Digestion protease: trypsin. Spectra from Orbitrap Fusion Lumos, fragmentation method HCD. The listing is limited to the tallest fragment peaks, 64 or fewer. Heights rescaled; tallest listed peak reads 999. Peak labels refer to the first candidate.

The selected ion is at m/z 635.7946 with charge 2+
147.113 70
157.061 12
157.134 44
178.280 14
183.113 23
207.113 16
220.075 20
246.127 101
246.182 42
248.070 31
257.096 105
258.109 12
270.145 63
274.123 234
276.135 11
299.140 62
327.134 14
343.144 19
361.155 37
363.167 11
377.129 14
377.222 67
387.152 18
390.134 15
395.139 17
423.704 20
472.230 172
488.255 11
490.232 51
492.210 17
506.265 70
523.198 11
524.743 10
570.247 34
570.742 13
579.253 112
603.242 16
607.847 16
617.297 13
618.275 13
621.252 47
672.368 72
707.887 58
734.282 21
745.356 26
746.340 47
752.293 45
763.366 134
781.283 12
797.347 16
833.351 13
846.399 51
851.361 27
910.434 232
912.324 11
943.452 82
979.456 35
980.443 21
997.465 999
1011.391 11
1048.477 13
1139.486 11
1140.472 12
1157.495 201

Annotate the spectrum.
- y1, 147.113
- int. C(+57.02)S-CO, 220.075
- a2, 246.127
- y2, 246.182
- int. C(+57.02)S, 248.070
- int. QE, 258.109
- b2, 274.123
- int. FQ, 276.135
- b3-H2O, 343.144
- b3, 361.155
- int. SFQ, 363.167
- int. C(+57.02)SF-H2O, 377.129
- y3, 377.222
- int. QEE, 387.152
- int. EEM, 390.134
- int. C(+57.02)SF, 395.139
- y4-H2O, 488.255
- y8-H2O++, 490.232
- int. SFQE, 492.210
- y4, 506.265
- int. C(+57.02)SFQ, 523.198
- y9-H2O++, 570.247
- y9-NH3++, 570.742
- y9++, 579.253
- y5-H2O, 617.297
- b5-H2O, 618.275
- y6-H2O, 745.356
- y6-NH3, 746.340
- y6, 763.366
- y7, 910.434
- y8-H2O, 979.456
- y8-NH3, 980.443
- y8, 997.465
- y9-H2O, 1139.486
- y9-NH3, 1140.472
- y9, 1157.495

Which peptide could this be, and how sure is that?
LC(+57.02)SFQEEMVK
Confidence: almost certain, 99%
Next best: none in contention

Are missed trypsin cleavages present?
None present.

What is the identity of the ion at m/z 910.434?
m/z 910.434 represents y7, namely the last 7 residues (FQEEMVK), charge 1+.

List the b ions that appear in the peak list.
b2 and b3.

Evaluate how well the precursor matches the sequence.
+1.0 ppm, based on a calculated m/z of 635.7939.